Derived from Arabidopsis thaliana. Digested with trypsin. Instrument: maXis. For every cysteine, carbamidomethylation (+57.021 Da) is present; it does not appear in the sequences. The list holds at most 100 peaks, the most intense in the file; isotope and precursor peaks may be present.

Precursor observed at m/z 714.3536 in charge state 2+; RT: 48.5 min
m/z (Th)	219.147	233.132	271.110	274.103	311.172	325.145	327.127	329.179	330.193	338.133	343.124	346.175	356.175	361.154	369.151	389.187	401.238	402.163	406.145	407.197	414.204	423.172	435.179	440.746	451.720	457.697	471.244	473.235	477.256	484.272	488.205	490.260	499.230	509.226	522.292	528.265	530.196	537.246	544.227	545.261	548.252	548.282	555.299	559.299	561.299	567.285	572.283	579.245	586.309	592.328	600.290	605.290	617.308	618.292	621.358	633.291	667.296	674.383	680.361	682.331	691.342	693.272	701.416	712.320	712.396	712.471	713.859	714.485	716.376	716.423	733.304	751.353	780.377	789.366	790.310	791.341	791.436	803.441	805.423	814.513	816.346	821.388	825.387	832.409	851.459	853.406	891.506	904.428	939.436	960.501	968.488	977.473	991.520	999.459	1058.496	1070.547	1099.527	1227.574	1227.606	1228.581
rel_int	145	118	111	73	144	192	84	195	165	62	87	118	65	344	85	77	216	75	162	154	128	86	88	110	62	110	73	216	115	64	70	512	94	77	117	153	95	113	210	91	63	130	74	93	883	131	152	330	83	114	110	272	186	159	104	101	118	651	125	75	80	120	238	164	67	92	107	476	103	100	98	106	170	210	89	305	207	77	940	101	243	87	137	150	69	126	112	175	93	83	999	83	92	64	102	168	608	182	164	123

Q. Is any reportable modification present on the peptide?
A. None to report.

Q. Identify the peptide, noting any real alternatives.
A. VTQMYMIASLDR
ID confidence: confident, 99%

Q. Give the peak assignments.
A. {"968.488": "y8", "805.423": "y7", "561.299": "y5", "674.383": "y6", "1099.527": "y9", "490.260": "y4", "361.154": "internal-TQM", "605.290": "y10-18(2+)", "473.235": "y4-17", "329.179": "b3", "1227.574": "y10", "311.172": "b3-18", "1228.581": "y10 iso1", "423.172": "internal-QMY"}

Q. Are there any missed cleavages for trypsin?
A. No, none.

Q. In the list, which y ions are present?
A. y4, y5, y6, y7, y8, y9 and y10.

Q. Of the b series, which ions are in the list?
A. b3.